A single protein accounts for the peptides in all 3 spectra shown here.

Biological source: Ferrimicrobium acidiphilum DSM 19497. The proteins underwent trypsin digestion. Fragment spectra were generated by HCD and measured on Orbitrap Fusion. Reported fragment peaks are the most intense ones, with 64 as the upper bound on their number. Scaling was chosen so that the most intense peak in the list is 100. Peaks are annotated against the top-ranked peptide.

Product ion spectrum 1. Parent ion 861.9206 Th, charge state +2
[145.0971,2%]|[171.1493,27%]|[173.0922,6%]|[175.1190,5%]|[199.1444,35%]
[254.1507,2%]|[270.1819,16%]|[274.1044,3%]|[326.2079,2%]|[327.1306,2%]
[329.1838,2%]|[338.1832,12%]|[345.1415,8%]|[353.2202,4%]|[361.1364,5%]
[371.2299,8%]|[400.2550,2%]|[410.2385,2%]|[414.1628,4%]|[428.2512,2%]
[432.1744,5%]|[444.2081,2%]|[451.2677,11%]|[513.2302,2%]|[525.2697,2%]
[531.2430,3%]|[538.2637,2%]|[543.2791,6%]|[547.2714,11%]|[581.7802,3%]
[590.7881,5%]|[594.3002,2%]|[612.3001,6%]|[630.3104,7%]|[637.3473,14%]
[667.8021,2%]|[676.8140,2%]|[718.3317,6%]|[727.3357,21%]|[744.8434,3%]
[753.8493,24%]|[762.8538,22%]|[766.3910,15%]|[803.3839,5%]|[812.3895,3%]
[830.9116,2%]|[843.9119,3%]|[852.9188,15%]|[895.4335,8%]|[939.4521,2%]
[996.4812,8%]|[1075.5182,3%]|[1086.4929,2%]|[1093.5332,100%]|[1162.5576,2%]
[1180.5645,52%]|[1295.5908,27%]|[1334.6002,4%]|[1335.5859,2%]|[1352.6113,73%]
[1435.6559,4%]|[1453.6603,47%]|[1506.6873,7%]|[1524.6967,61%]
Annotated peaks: y1 at 175.1190, y2 at 338.1832, y3 at 451.2677, y4 at 637.3473, y5 at 766.3910, y6 at 895.4335, y7 at 996.4812, y8 at 1093.5332, y8^2 at 547.2714, y9 at 1180.5645, y9^2 at 590.7881, y10 at 1295.5908, y11 at 1352.6113, y11^2 at 676.8140, y12 at 1453.6603, y12^2 at 727.3357, y13 at 1524.6967, y13^2 at 762.8538, y14^2 at 812.3895, b2 at 199.1444, b3 at 270.1819, b4 at 371.2299, b5 at 428.2512, b6 at 543.2791, b7 at 630.3104, b11 at 1086.4929, y8-H2O at 1075.5182, y8-H2O^2 at 538.2637, y9-H2O at 1162.5576, y9-H2O^2 at 581.7802, y11-H2O at 1334.6002, y11-NH3 at 1335.5859, y11-H2O^2 at 667.8021, y12-H2O at 1435.6559, y12-H2O^2 at 718.3317, y13-H2O at 1506.6873, y13-H2O^2 at 753.8493, y14-H2O^2 at 803.3839, b4-H2O at 353.2202, b5-H2O at 410.2385, b6-H2O at 525.2697, b7-H2O at 612.3001, b10-H2O at 939.4521, a2 at 171.1493, a5 at 400.2550, precursor-H2O^2 at 852.9188, int. AT-CO at 145.0971, int. AT at 173.0922, int. TGD at 274.1044, int. VATG at 329.1838, int. ATGD at 345.1415, int. TGDS at 361.1364
Suggested sequence: VVATGDSPTEEWLYR 99%

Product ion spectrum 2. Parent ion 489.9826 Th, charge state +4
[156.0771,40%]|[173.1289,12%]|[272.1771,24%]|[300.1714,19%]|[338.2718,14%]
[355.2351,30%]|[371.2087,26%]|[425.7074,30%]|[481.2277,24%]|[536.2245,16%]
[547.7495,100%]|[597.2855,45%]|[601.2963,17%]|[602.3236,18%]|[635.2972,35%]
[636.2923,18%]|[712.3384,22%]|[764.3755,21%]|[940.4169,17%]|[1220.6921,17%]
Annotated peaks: y1 at 156.0771, y4 at 536.2245, y5 at 635.2972, y7^2 at 425.7074, y9^2 at 547.7495, y10^2 at 597.2855, y12^2 at 712.3384, b2 at 300.1714, b3 at 371.2087, b6 at 764.3755, b15^3 at 601.2963, y8-H2O^2 at 481.2277, a2 at 272.1771
Suggested sequence: WLAYTEVDESKVDQHH 99%

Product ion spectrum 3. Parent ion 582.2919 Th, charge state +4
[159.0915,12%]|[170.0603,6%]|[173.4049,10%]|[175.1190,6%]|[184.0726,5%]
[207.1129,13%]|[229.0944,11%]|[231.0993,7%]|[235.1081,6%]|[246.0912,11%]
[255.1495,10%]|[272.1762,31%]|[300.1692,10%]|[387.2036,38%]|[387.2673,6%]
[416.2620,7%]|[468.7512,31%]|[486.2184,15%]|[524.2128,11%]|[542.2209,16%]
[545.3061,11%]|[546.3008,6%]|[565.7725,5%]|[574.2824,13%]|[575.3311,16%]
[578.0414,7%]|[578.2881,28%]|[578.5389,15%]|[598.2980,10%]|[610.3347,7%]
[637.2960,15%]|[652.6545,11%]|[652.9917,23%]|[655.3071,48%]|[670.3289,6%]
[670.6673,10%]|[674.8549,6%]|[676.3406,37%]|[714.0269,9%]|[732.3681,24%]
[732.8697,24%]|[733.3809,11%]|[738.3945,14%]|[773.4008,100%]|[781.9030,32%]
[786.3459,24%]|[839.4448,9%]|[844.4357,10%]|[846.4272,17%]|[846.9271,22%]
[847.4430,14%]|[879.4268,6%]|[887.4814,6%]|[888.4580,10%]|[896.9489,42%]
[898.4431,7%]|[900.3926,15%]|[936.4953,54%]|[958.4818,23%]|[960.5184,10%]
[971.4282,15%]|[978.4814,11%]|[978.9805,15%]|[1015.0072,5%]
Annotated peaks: y1 at 175.1190, y3 at 387.2673, y10^2 at 610.3347, y11^2 at 674.8549, y12^2 at 732.3681, y13^2 at 781.9030, y14^2 at 846.4272, y15^2 at 896.9489, y15^3 at 598.2980, y16^2 at 978.4814, y16^3 at 652.6545, y17^3 at 676.3406, y18^3 at 714.0269, b2 at 300.1692, y6-NH3 at 773.4008, y6-NH3^2 at 387.2036, a2 at 272.1762, precursor-NH3^4 at 578.0414, imm W at 159.0915, y16^3 isotope at 652.9917, y12^2 isotope at 732.8697, y14^2 isotope at 846.9271, y16^2 isotope at 978.9805
Suggested sequence: WLAYTEVDESKVDQ[Deamidated]HHIVR 90%

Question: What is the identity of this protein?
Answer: Prolyl tripeptidyl peptidase (ptpA2, A0A0D8FVB9).

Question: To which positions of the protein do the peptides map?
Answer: WLAYTEVDESKVDQHH (191-206), WLAYTEVDESKVDQHHIVR (191-209), VVATGDSPTEEWLYR (359-373).

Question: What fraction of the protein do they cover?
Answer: 5%, that is 34 of 697 residues.